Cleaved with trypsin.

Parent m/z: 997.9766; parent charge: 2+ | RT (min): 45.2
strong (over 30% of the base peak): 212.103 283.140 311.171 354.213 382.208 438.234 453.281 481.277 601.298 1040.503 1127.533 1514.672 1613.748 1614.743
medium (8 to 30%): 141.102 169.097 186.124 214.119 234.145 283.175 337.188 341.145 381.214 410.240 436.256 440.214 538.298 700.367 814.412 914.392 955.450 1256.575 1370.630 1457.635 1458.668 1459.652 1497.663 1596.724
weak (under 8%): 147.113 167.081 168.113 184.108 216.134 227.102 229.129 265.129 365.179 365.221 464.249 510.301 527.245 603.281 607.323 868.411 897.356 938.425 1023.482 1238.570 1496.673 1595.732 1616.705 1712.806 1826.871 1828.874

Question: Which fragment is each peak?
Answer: y1+ 147.113, y2+ 234.145, y3+ 381.214, y4+ 438.234, y5+ 601.298, y6+ 700.367, y7+ 814.412, y9+ 1040.503, y10+ 1127.533, y11+ 1256.575, y12+ 1370.630, y13+ 1457.635, y14+ 1514.672, y15+ 1613.748, y16+ 1712.806, y17+ 1826.871, b2+ 169.097, b3+ 283.140, b4+ 382.208, b5+ 481.277, b6+ 538.298, b9+ 868.411, b10+ 955.450, b16+ 1614.743, y2-H2O+ 216.134, y9-NH3+ 1023.482, y11-H2O+ 1238.570, y14-H2O+ 1496.673, y14-NH3+ 1497.663, y15-H2O+ 1595.732, b3-H2O+ 265.129, b4-NH3+ 365.179, b5-NH3+ 464.249, b7-H2O+ 607.323, b10-NH3+ 938.425, b16-H2O+ 1596.724, a2+ 141.102, a4+ 354.213, a5+ 453.281, a6+ 510.301, int. PN-CO 184.108, int. NV-CO 186.124, int. PN 212.103, int. NV 214.119, int. PE 227.102, int. PNV 311.171, int. PEN 341.145, int. PNVV 410.240, int. PENV 440.214, int. PENVY 603.281

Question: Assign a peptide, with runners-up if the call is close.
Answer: APNVVGSNESPENVYGFSK (confidence 0.99)

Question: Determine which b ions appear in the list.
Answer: b2, b3, b4, b5, b6, b9, b10 and b16.